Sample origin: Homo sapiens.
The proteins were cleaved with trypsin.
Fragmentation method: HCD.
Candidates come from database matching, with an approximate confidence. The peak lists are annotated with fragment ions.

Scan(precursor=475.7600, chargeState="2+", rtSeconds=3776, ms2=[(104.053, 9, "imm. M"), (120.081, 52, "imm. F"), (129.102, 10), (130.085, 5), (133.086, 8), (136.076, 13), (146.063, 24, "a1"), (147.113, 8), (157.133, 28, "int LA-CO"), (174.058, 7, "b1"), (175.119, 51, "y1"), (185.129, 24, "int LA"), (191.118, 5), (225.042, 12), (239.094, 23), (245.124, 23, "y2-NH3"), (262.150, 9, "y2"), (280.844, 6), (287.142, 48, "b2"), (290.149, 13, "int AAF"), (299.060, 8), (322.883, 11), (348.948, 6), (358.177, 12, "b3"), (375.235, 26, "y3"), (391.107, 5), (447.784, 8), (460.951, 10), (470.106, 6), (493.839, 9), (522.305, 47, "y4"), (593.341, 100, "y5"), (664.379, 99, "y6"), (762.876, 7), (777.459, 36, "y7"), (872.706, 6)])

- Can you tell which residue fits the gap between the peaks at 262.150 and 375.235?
  Subtraction gives 113.085, which matches the residue mass of leucine or isoleucine (L/I) (113.084).

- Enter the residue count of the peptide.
  8 residues long.

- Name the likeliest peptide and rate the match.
  (ac)-MLAAFISR
Conf.: near certain, 99%
Could also be: none found